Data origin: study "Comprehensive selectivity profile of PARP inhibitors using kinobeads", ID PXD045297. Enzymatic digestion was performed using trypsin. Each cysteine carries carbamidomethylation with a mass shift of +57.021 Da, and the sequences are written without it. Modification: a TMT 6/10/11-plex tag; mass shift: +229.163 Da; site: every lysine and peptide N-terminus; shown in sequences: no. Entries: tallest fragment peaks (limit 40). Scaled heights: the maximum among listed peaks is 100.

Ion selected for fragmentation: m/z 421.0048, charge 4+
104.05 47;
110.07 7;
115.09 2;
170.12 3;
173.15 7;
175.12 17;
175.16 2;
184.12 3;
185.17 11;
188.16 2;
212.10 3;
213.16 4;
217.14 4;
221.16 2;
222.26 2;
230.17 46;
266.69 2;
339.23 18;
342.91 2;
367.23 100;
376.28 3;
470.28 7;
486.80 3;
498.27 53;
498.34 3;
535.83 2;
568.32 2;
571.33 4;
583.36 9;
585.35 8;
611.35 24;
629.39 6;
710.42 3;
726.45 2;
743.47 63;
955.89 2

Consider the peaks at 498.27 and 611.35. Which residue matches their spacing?
Observed difference: 113.08. Matching residue: leucine or isoleucine (L/I). Residue mass: 113.08.

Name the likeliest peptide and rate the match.
HMLVLDPNKR - very high

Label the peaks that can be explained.
104.05 is immonium M, 110.07 is immonium H, 175.12 is y1, 184.12 is b1 2+, 185.17 is internal LV-CO, 212.10 is internal PN, 213.16 is internal LV, 230.17 is intact tag, 266.69 is y2 2+, 339.23 is a1, 367.23 is b1, 470.28 is a2, 498.27 is b2, 535.83 is y7 2+, 583.36 is a3, 611.35 is b3, 629.39 is y3-NH3, 710.42 is b4, 726.45 is y4-NH3, 743.47 is y4

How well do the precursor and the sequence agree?
The mass error is -0.6 ppm, as the calculated m/z is 421.0050.

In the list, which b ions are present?
b1, b2, b3 and b4.

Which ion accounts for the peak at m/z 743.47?
The annotation at m/z 743.47 is y4, which stands for the last 4 residues (PNKR), charge 1+.

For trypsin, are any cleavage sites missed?
Uncut after K9; total 1.